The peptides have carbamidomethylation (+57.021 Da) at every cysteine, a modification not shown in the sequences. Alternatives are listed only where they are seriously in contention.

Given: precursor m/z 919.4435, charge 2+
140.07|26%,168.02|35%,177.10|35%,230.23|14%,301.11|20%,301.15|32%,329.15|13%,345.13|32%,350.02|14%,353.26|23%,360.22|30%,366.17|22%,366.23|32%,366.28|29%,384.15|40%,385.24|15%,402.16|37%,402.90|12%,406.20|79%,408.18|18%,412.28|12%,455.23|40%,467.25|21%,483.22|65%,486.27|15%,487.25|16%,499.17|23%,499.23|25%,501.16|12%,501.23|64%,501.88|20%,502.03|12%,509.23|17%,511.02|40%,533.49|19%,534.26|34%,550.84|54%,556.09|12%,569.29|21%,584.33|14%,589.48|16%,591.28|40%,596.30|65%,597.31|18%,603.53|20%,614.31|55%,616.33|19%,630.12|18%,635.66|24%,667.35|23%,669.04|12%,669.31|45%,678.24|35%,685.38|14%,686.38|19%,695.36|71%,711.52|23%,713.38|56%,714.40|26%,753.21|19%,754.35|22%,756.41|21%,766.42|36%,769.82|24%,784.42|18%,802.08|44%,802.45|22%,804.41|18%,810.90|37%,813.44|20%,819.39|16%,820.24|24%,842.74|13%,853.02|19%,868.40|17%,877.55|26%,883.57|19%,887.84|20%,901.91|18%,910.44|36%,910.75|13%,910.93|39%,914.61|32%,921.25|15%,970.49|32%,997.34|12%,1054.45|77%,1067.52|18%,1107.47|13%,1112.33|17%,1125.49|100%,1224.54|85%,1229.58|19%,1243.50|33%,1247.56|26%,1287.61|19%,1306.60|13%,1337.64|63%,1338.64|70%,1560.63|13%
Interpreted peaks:
ion	m/z
y4+	406.20
y5+	534.26
y6+	591.28
y7+	754.35
y8+	868.40
y9++	499.23
y10+	1054.45
y11+	1125.49
y12+	1224.54
y13+	1337.64
y13++	669.31
y17++	819.39
b4+	345.13
b5+	402.16
b6+	501.23
b7+	614.31
b8+	713.38
b9+	784.42
b11+	970.49
b13+	1247.56
y11-H2O+	1107.47
y17-NH3++	810.90
b5-H2O+	384.15
b6-H2O+	483.22
b7-H2O+	596.30
b8-H2O+	695.36
b9-H2O+	766.42
b12-NH3+	1067.52
b13-H2O+	1229.58
a8+	685.38
prec-H2O++	910.44
prec-NH3++	910.93
internal GEN	301.11
internal GSGV	301.15
y13+ iso1	1338.64
Rank 1: EAGSGVLVAGENYGQGSSR
Reliability: 99%
Lower-ranked matches: none in contention
Intensity explained: 52%
Bond coverage: 13 of 18
From protein: Aconitate hydratase (citB, I3R681)
Location: 522-540
Neutral mass: 1836.872 Da
Order not fixed by the main ion series: E1-A2, G3-S4, G16-R19

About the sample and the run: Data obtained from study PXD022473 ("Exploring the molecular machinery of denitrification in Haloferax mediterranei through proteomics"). The sample was sourced from Haloferax mediterranei ATCC 33500. The study characterises the membrane proteome of the haloarchaeon Haloferax mediterranei grown anaerobically with nitrate (denitrifying conditions). Membranes were solubilised with Triton X-100 into micelles, which were enriched for denitrification enzymes by two anion-exchange chromatography steps, and the crude extract and eluates were analysed by LC-MS/MS. Sample details: strain: R-4 (ATCC 33500); material: membrane fraction (detergent micelles); genotype: wild type; treatment: anaerobic with 50 mM nitrate (denitrifying); time: 6 days anaerobic incubation; medium: 20% salt water with 0.5% yeast extract; extract: Triton X-100 solubilised membrane proteins; method: reversed-phase peptide LC, positive ESI QTOF, Auto MS/MS. The protease used was trypsin. These are CID spectra.